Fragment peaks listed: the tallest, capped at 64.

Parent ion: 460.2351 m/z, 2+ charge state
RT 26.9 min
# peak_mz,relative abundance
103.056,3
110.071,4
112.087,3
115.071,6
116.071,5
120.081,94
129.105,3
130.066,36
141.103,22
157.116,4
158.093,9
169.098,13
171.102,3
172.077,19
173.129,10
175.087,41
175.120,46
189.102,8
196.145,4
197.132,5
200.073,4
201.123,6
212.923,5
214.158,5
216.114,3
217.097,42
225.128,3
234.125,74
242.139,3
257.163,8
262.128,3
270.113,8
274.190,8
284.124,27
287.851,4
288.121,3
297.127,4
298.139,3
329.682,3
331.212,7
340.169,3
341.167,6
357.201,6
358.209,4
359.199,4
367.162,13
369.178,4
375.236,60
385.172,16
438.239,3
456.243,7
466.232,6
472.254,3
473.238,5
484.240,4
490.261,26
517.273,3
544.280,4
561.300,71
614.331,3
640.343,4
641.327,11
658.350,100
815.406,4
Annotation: 175.120 [y1]; 274.190 [y2]; 375.236 [y3]; 490.261 [y4]; 561.300 [y5]; 658.350 [y6]; 329.682 [y6²⁺]; 158.093 [y1-NH3]; 257.163 [y2-NH3]; 358.209 [y3-NH3]; 472.254 [y4-H2O]; 473.238 [y4-NH3]; 544.280 [y5-NH3]; 640.343 [y6-H2O]; 641.327 [y6-NH3]; 341.167 [b3-H2O]; 234.125 [a2]; 141.103 [internal PA-CO]; 169.098 [internal PA]; 173.129 [internal TV-CO]; 201.123 [internal TV]; 284.124 [internal PAD]; 288.121 [internal ADT]; 385.172 [internal PADT]; 484.240 [internal PADTV]; 112.087 [imm(R-NH3)]; 120.081 [imm(F)]
First choice: NFPADTVR, probability 0.99
PTMs: none | Molecular formula: C40H62N12O13 | Monoisotopic mass: 918.4559 Da | Explained intensity: 69% | Backbone bonds with an ion: 6 of 7 | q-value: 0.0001 | From protein: Aspartate-semialdehyde dehydrogenase (asd, P0C1D8) | Residues: 25-32 | Precursor neutral mass: 918.456 Da | Order not shown by the fragments: N1-F2

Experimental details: This sample is of Corynebacterium glutamicum ATCC 13032 origin. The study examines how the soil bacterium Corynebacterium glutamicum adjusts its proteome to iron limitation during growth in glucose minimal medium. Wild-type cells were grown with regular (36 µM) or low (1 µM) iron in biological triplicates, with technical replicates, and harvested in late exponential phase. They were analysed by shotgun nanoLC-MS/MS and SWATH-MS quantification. Digestion: trypsin. The mass spectrometer was TripleTOF 6600.